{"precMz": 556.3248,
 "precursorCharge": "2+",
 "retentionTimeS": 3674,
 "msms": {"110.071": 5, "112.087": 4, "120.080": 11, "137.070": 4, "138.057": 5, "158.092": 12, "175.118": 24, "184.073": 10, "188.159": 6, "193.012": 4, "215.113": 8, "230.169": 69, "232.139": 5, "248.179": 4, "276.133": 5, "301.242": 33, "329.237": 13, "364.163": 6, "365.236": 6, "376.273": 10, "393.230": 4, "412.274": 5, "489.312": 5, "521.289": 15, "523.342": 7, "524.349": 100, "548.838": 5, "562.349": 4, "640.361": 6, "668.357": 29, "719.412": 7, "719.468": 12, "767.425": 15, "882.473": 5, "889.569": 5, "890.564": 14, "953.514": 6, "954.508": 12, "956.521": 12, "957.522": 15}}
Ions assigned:
175.118 → y1 +R
232.139 → y2 +G
719.412 → y7
393.230 → b1 +(+229.16)-Y
521.289 → b3 +GA
668.357 → b4 +F
767.425 → b5 +V
158.092 → y1-NH3
215.113 → y2-NH3
365.236 → a1
640.361 → a4
276.133 → GAF internal
112.087 → imm R-NH3
120.080 → imm F
230.169 → cleaved tag
Top candidate: (+229.16)-YGAFVLGR
Confidence in the match: confident
Competing matches: none
Elemental formula: C50[13C]4H83N12[15N]O12; Calculated monoisotopic mass: 1110.6389 Da; Precursor mass error: -3.4 ppm; Cleavages seen: 6 of 7; Protein's organism: Mus musculus; Precursor neutral mass: 1110.635 Da; Stretches of unproven order: G2-A3

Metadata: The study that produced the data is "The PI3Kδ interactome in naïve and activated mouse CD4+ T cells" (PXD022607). Sample from Mus musculus. Recorded for this sample: material: CD4+ T cell blasts; extract: streptavidin affinity purification; mixed: p110δ-AviTag vs control pull-down, unstimulated vs TCR-stimulated. The proteins were cleaved with trypsin. MS/MS on Q Exactive Plus, fragmentation by HCD.